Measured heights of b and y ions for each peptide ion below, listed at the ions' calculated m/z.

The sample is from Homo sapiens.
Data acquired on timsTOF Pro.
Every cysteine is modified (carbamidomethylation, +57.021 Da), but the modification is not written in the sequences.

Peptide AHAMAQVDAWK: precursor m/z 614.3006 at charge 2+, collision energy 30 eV
209.103	96	b2
280.140	28	b3
333.192	79	y2
404.229	63	y3
411.181	51	b4
519.256	15	y4
610.277	59	b6
618.325	18	y5
746.383	47	y6
817.420	65	y7
824.372	100	b8
948.461	14	y8
1019.498	82	y9

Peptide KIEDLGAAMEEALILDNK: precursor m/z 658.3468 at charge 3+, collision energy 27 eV
261.156	48	y2
376.183	43	y3
458.261	63	y8^2
486.256	57	b4
489.267	44	y4
529.763	84	b10^2
594.284	91	b11^2
599.340	85	b5
602.351	45	y5
629.803	60	b12^2
656.361	41	b6
715.435	59	y6
727.398	100	b7
742.887	49	b14^2
744.392	49	y14^2
786.472	24	y7
798.436	71	b8
799.429	22	b15^2
915.515	33	y8
929.476	27	b9
1044.557	10	y9
1058.519	24	b10
1187.561	95	b11
1258.598	44	b12
1371.682	13	b13

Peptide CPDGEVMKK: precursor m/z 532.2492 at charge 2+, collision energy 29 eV
258.091	72	b2
275.208	77	y2
373.118	10	b3
406.248	40	y3
430.139	76	b4
505.317	13	y4
559.182	38	b5
634.359	13	y5
658.250	44	b6
691.381	71	y6
789.291	68	b7
806.408	100	y7
903.460	26	y8
917.386	29	b8

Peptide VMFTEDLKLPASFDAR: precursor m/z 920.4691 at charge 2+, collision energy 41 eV
246.156	52	y2
763.373	100	y7
836.386	53	b7
876.457	23	y8
1004.552	77	y9
1077.565	48	b9
1232.663	20	y11
1594.782	31	b14

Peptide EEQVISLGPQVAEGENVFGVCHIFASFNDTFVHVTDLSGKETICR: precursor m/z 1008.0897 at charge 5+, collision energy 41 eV
387.151	42	b3
486.219	63	b4
599.304	100	b5
678.324	56	y5
686.336	12	b6
799.420	60	b7
856.441	27	b8
950.472	27	y8
1046.510	67	y18^2
1081.552	84	b10
1163.560	52	y20^2
1190.566	100	b22^2
1199.079	66	y21^2
1272.613	70	y22^2

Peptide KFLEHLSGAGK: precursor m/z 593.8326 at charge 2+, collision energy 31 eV
276.171	78	b2
332.193	43	y4
389.255	100	b3
419.225	65	y5
518.297	48	b4
532.309	35	y6
655.356	45	b5
669.368	59	y7
798.410	46	y8
911.495	52	y9
912.494	53	b8
983.531	74	b9
1040.552	57	b10
1058.563	39	y10

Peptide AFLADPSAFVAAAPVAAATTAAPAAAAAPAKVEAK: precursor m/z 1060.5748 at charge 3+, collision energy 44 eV
332.197	61	b3
347.193	26	y3
403.234	69	b4
446.261	67	y4
518.261	38	b5
574.356	23	y5
597.846	77	y13^2
615.314	39	b6
702.346	49	b7
719.407	35	y16^2
742.446	43	y7
773.383	89	b8
813.483	62	y8
840.968	62	y19^2
884.520	61	y9
920.451	64	b9
955.557	57	y10
974.547	50	y22^2
1010.065	66	y23^2
1045.584	31	y24^2
1081.102	65	y25^2
1097.631	10	y12
1130.637	41	y26^2
1161.594	23	b12
1194.684	66	y13
1204.171	65	y27^2
1232.631	26	b13
1239.689	43	y28^2
1265.721	37	y14
1283.205	22	y29^2
1331.732	100	y30^2
1336.758	36	y15
1389.245	68	y31^2
1424.764	50	y32^2
1538.854	26	y17

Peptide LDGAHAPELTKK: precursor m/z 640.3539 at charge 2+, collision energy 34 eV
357.177	91	b4
376.255	74	y3
489.340	88	y4
494.236	64	b5
565.273	95	b6
715.435	100	y6
786.472	74	y7
791.368	35	b8
904.452	27	b9
923.531	58	y8
1051.589	14	y10
1133.595	45	b11

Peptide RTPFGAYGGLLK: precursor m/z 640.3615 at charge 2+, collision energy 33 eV
260.197	45	y2
487.324	30	y5
502.277	53	b4
559.299	11	b5
630.336	48	b6
650.387	51	y6
778.446	28	y8
793.399	74	b7
850.421	9	b8
907.442	100	b9
925.514	52	y9
1020.526	34	b10
1022.567	28	y10
1133.610	42	b11

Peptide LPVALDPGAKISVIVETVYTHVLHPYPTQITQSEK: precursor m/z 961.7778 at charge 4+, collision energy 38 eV
310.213	89	b3
381.250	17	b4
494.334	70	b5
609.361	95	b6
631.379	78	b13^2
646.330	47	y11^2
705.378	77	y6
737.456	14	b15^2
801.977	52	b16^2
833.436	14	y7
834.472	94	b9
889.465	89	y15^2
1021.521	58	y17^2
1031.537	64	y9
1075.651	36	b11
1121.579	89	y19^2
1186.100	72	y20^2
1235.634	73	y21^2
1261.751	78	b13
1277.226	100	b24^2
1292.176	19	y22^2

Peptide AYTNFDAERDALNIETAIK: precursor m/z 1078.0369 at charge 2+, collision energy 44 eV
260.197	66	y2
331.234	50	y3
432.282	73	y4
561.324	86	y5
674.408	63	y6
712.294	100	b6
901.535	83	y8
972.572	59	y9
1183.501	14	b10
1243.700	30	y11
1254.539	16	b11
1367.623	26	b12
1372.743	30	y12
1443.780	27	y13
1481.666	14	b13
1594.750	13	b14

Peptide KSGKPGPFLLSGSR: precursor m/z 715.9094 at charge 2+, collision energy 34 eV
401.251	60	b4
406.204	11	y4
652.378	79	b7
779.441	76	y7
1030.568	100	y10
1302.716	42	y13

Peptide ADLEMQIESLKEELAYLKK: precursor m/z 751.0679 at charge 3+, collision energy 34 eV
187.071	33	b2
300.155	22	b3
388.292	23	y3
429.198	32	b4
551.355	42	y4
560.238	34	b5
561.332	12	y9^2
617.874	37	y10^2
622.392	4	y5
661.390	43	y11^2
688.297	16	b6
725.911	27	y12^2
735.476	38	y6
758.864	15	b13^2
782.453	21	y13^2
801.381	11	b7
846.483	23	y14^2
864.519	9	y7
912.003	100	y15^2
930.424	4	b8
976.524	51	y16^2
993.562	13	y8
1033.066	29	y17^2
1090.580	42	y18^2
1121.656	16	y9
1234.741	29	y10
1321.773	25	y11
1387.677	16	b12
1450.815	12	y12
1563.899	16	y13